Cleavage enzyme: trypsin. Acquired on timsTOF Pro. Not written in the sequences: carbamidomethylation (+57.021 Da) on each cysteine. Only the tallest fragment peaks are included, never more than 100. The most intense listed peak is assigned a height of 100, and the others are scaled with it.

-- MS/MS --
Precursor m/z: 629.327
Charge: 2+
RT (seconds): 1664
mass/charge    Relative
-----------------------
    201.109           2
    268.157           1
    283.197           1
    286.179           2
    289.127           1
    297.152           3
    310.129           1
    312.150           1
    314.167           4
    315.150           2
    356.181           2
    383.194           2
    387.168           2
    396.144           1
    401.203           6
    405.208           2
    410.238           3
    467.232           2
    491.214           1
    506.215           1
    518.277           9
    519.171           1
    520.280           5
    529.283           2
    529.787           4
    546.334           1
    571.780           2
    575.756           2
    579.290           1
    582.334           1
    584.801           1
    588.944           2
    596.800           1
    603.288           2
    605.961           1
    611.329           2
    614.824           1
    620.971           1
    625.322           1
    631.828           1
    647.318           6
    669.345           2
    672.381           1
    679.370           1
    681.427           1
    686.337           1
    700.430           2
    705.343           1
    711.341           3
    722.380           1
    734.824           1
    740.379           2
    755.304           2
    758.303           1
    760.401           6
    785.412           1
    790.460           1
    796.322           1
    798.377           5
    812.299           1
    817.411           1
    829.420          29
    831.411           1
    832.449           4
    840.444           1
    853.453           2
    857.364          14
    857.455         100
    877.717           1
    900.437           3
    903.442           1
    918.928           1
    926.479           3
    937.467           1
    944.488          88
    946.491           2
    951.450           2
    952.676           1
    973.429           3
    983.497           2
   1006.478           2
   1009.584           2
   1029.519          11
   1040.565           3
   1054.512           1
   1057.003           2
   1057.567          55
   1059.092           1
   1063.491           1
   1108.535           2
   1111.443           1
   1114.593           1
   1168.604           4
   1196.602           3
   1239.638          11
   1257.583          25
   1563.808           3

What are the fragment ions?
m/z 518.28: y4+
m/z 647.32: y5+
m/z 760.40: y6+
m/z 857.46: y7+
m/z 944.49: y8+
m/z 1057.57: y9+
m/z 529.28: y9++
m/z 314.17: b3+
m/z 401.20: b4+
m/z 611.33: b6+
m/z 740.38: b7+
m/z 853.45: b8+
m/z 840.44: y7-NH3+
m/z 926.48: y8-H2O+
m/z 520.28: y9-H2O++
m/z 1168.60: y10-H2O+
m/z 584.80: y10-H2O++
m/z 383.19: b4-H2O+
m/z 722.38: b7-H2O+
m/z 286.18: a3+

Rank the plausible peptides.
1. AEISPLELEEK | very high

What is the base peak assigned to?
The peak at m/z 857.455 comes from y7+, that is, the last 7 residues (PLELEEK), charge 1+.

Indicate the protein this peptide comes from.
polynucleotide adenylyltransferase (PDIGIT_LOCUS13633, A0A9W4UTI5), residues 178 to 188.